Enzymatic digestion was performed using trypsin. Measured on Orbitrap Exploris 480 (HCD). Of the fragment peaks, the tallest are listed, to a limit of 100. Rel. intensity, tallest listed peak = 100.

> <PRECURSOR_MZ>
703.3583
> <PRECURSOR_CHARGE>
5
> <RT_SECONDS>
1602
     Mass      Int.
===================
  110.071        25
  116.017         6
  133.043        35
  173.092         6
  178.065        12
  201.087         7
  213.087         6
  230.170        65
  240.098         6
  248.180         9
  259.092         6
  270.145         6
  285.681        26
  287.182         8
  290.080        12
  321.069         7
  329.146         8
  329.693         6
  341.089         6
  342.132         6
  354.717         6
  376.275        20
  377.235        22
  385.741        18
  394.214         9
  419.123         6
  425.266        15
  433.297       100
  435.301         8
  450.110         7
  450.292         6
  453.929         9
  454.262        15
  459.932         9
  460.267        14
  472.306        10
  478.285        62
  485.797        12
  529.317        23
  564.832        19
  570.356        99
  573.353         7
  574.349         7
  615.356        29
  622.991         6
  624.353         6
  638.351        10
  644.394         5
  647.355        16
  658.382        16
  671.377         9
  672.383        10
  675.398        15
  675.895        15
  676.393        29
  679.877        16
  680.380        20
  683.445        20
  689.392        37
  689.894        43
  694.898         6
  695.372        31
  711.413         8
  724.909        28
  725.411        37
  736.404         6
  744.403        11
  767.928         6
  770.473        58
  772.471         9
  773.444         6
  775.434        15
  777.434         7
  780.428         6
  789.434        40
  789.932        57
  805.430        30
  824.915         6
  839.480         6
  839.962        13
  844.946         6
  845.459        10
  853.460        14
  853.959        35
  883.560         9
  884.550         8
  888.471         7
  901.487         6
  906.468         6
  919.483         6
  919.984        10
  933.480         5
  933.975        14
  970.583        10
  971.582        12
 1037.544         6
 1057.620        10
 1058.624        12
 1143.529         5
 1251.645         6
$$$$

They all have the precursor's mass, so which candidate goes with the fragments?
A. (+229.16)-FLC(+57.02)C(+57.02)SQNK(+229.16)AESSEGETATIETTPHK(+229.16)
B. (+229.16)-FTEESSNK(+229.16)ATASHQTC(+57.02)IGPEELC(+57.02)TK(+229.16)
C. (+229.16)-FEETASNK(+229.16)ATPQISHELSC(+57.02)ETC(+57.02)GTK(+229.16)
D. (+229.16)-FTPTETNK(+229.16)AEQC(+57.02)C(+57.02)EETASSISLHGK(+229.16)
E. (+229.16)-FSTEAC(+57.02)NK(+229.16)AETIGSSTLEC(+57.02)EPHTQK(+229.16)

D, peptide (+229.16)-FTPTETNK(+229.16)AEQC(+57.02)C(+57.02)EETASSISLHGK(+229.16).

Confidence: almost certain
Peak assignments: y1 (376.275), y2 (433.297), y3 (570.356), y3²⁺ (285.681), y4 (683.445), y5 (770.473), y5²⁺ (385.741), y6 (883.560), y7 (970.583), y7²⁺ (485.797), y8 (1057.620), y8²⁺ (529.317), y9²⁺ (564.832), y10²⁺ (615.356), y11²⁺ (679.877), y12²⁺ (744.403), b1 (377.235), b2 (478.285), b4 (676.393), b5 (805.430), b6 (906.468), b8²⁺ (689.392), b9²⁺ (724.909), b10²⁺ (789.434), b11²⁺ (853.460), b12²⁺ (933.480), b4-H2O (658.382), b6-H2O (888.471), b8-H2O²⁺ (680.380), b10-H2O²⁺ (780.428), b11-NH3²⁺ (844.946), a2 (450.292), a5 (777.434), internal TA (173.092), internal AE (201.087), internal EE (259.092), internal C(+57.02)E (290.080), internal C(+57.02)C(+57.02) (321.069), internal AEQ (329.146), internal C(+57.02)EE (419.123), internal C(+57.02)C(+57.02)E (450.110), internal NK(+229.16) (472.306), internal TNK(+229.16) (573.353), internal TNK(+229.16)A (644.394), internal NK(+229.16)AE (672.383), immonium H (110.071), immonium C(cam) (133.043), tag ion (230.170), b8²⁺+i (689.894), b9²⁺+i (725.411), b10²⁺+i (789.932), y7+i (971.582), y8+i (1058.624)